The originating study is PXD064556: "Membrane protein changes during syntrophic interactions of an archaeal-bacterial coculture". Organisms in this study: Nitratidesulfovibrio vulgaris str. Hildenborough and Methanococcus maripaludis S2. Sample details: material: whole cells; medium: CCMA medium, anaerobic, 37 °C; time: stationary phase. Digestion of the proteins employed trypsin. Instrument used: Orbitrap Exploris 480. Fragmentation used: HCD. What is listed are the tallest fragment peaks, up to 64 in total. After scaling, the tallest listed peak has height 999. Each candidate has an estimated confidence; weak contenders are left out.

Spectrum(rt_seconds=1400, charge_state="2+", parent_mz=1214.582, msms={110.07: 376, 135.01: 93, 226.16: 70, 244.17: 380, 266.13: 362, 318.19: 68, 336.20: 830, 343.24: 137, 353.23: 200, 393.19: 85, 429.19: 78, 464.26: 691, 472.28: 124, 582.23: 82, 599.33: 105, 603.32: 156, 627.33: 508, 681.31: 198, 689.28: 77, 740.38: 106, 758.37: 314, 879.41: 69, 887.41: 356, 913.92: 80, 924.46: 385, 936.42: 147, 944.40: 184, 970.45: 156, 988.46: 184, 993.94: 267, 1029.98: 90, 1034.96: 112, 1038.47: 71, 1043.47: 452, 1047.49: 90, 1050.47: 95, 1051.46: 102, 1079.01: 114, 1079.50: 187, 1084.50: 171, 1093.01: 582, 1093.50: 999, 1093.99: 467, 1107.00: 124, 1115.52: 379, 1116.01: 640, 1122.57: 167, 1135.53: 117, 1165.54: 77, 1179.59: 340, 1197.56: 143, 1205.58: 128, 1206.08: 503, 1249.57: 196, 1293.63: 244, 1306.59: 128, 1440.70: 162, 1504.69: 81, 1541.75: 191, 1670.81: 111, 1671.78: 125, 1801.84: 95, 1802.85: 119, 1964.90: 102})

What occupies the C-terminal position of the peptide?
Residue: lysine (K).

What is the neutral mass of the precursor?
The expression (m/z − 1.00728) × 2 evaluates to 2427.149 Da.

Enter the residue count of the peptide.
Peptide length = 21 residues.

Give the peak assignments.
m/z 244.17: y2
m/z 343.24: y3
m/z 472.28: y4
m/z 603.32: y5
m/z 740.38: y6
m/z 924.46: y8
m/z 1122.57: y10
m/z 1179.59: y11
m/z 1293.63: y12
m/z 1440.70: y13
m/z 1541.75: y14
m/z 1801.84: y16
m/z 1964.90: y17
m/z 1115.52: y19++
m/z 336.20: b3
m/z 464.26: b4
m/z 627.33: b5
m/z 758.37: b6
m/z 887.41: b7
m/z 988.46: b8
m/z 1135.53: b9
m/z 1249.57: b10
m/z 1306.59: b11
m/z 1504.69: b13
m/z 1043.47: b18++
m/z 226.16: y2-H2O
m/z 1038.47: y18-NH3++
m/z 1107.00: y19-NH3++
m/z 318.19: b3-H2O
m/z 970.45: b8-H2O
m/z 1034.96: b18-NH3++
m/z 1084.50: b19-NH3++
m/z 599.33: a5
m/z 1205.58: precursor-H2O++
m/z 1206.08: precursor-NH3++
m/z 266.13: internal-HQ
m/z 429.19: internal-HQY
m/z 681.31: internal-PSHMEV
m/z 110.07: imm(H)
m/z 1802.85: y16 iso1

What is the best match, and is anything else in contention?
VVHQYMETFNGPTPSHMEVPK 99%

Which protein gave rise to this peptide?
Reductase, iron-sulfur binding subunit, putative (DVU_1289, Q72CJ4, Nitratidesulfovibrio vulgaris), residues 332 to 352.

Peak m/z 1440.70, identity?
m/z 1440.70 is assigned as y13, that is, the last 13 residues (FNGPTPSHMEVPK), charge 1+.

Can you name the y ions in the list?
y2, y3, y4, y5, y6, y8, y10, y11, y12, y13, y14, y16, y17 and y19.